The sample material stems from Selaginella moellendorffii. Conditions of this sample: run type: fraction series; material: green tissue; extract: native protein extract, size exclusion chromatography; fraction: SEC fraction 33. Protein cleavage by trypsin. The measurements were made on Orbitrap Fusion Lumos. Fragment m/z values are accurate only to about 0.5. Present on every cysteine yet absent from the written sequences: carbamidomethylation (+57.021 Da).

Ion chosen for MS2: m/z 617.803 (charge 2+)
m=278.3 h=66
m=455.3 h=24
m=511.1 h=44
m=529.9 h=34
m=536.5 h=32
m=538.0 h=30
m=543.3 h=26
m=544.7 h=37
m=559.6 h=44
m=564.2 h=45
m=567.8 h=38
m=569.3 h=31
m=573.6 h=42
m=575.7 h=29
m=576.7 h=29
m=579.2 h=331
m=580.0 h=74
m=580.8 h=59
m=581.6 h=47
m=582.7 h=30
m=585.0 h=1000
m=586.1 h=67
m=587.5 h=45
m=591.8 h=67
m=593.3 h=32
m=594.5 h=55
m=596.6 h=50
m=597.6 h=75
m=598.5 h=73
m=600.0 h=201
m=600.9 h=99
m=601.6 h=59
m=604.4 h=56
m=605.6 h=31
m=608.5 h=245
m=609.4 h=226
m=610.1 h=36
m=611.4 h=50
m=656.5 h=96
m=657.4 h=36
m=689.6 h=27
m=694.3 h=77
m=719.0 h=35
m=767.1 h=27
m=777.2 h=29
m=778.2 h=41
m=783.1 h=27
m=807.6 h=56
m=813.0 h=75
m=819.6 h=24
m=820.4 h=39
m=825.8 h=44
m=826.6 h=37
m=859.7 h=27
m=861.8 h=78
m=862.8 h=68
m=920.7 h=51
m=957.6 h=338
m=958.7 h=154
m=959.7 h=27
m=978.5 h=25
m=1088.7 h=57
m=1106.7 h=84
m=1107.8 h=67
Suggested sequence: KGELLDGEDMK
ID confidence: confident
PTMs: none; Formula: C51H87N13O20S; Monoisotopic mass: 1233.5911 Da; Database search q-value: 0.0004
Identified fragments: 278.3 y2; 579.2 y5; 580.0 y5 iso1; 608.5 precursor-H2O^2+; 656.5 b6; 657.4 b6 iso1; 694.3 y6; 807.6 y7; 920.7 y8; 957.6 b9; 958.7 b9 iso1; 1106.7 y10; 1107.8 y10 iso1